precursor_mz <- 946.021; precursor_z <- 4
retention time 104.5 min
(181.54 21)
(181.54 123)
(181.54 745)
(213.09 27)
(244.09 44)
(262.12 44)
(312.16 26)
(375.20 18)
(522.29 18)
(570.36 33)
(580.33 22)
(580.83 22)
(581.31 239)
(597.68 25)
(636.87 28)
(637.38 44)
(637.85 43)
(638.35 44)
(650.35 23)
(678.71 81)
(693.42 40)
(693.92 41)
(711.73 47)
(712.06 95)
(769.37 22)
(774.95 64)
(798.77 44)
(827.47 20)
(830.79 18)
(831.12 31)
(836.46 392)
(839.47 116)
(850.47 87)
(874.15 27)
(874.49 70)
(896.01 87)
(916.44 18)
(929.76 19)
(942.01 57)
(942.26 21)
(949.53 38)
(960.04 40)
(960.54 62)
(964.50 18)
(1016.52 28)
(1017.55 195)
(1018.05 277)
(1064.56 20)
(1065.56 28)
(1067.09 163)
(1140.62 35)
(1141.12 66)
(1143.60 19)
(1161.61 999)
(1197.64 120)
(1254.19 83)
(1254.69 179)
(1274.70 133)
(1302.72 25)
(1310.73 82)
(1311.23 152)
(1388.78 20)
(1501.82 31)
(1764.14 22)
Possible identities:
- VATGKLPINHQIIYQ(deam)LQDVFNLLPDVSLQEFVK: confident, 98%
Modifications: deamidation on Q15
Intensity explained: 78%
Bonds covered: 19 of 32
Source protein: 26S proteasome non-ATPase regulatory subunit 7 (PSMD7, P51665)
Location: 215-247
Taxon: Homo sapiens
Precursor neutral mass: 3780.055 Da
Order not fixed by the main ion series: V1-L6, P7-Q11, S27-L28, E30-K33
Ions assigned:
y4 522.29
y5 +Q 650.35
y7 +SL 850.47
y8 +V 949.53
y9 +D 1064.56
y10 +P 1161.61
y10++ 581.31
y11 +L 1274.70
y11++ 637.85
y13 +NL 1501.82
y15++ +VF 874.49
b6 570.36
b11++ 580.33
b12++ +I 636.87
b13++ +I 693.42
b14++ +Y 774.95
b15++ +Q(deam) 839.47
b16++ +L 896.01
b16+++ 597.68
b17++ +Q 960.04
b18++ +D 1017.55
b18+++ 678.71
b19++ +V 1067.09
b19+++ 711.73
b20++ +F 1140.62
b21++ +N 1197.64
b21+++ 798.77
b22++ +L 1254.19
b22+++ 836.46
b23++ +L 1310.73
b23+++ 874.15
y10-H2O 1143.60
int. PD 213.09
int. QD 244.09
int. FN 262.12
int. PDV 312.16
int. FNL 375.20
b11++ isotope 580.83
y11++ isotope 638.35
b13++ isotope 693.92
b19+++ isotope 712.06
b17++ isotope 960.54
b18++ isotope 1018.05
b20++ isotope 1141.12
b22++ isotope 1254.69
b23++ isotope 1311.23

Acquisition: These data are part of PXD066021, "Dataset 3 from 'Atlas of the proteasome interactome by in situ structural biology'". The sample originates from Homo sapiens. Proteasomes in HCT116 cells with a biotin-tagged RPN11 subunit were crosslinked in situ with SDA and UV light. Crosslinked proteasomes were pulled down and analysed by crosslinking mass spectrometry to map interactions. Crosslinked peptides were enriched by size-exclusion and strong cation exchange fractionation. Proteins were subjected to digestion with trypsin. Note that the instrument was Orbitrap Eclipse.